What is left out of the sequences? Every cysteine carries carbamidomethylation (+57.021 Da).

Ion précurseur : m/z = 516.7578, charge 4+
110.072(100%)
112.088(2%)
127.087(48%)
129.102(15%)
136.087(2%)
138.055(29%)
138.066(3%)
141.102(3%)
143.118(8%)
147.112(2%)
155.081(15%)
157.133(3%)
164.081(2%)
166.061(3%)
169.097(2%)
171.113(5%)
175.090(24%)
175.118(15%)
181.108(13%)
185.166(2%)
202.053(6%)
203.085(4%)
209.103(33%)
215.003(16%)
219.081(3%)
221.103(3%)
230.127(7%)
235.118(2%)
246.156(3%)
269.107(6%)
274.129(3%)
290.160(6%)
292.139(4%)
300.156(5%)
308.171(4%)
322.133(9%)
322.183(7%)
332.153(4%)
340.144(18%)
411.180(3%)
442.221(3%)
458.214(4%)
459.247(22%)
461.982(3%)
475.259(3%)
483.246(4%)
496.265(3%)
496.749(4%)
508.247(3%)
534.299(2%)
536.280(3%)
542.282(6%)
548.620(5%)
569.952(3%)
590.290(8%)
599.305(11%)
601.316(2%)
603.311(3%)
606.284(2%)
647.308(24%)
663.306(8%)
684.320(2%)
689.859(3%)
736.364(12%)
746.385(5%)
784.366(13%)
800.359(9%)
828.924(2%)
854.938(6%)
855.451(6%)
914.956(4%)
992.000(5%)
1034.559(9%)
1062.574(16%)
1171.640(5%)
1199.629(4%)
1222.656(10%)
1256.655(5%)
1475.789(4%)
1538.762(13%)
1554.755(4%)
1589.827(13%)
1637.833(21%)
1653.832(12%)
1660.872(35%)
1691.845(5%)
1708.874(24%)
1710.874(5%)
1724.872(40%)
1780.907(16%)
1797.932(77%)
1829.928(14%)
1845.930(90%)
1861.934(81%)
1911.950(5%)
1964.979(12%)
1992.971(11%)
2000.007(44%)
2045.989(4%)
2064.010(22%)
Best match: AMHAVIDRQKNHGM(+15.99)HFR
P(correct): 0.98
Alternatives: none
Molecular formula: C87H138N32O23S2; Intensity explained: 46%; Cleavages seen: 11 of 16; Neutral mass: 2063.002 Da
Matched peaks: immonium H 110.072, immonium R-NH3 112.088, a2 175.090, y1 175.118, b2 203.085, y3^2 230.127, y5-CH4SO^2 300.156, internal HAV 308.171, b3-H2O 322.133, y2 322.183, y5^2 332.153, b3 340.144, b4 411.180, y3-NH3 442.221, y3 459.247, y4-CH4SO 542.282, y5-CH4SO 599.305, y4 606.284, y5 663.306, y6-CH4SO 736.364, y6 800.359, y12 1554.755, y13-CH4SO 1589.827, y13 1653.832, y14-CH4SO 1660.872, y14 1724.872, y15-CH4SO 1797.932, y15 1861.934, y16 1992.971, p 2064.010

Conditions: The analysed material came from Brachypodium distachyon. Experimental condition: material: leaf; health: healthy; extract: co-immunoprecipitation eluate, in-gel trypsin digest. Proteolytic enzyme: trypsin. Mass spectrometer used: Q Exactive HF. The software merged each recognised isotope cluster into one peak at charge 1.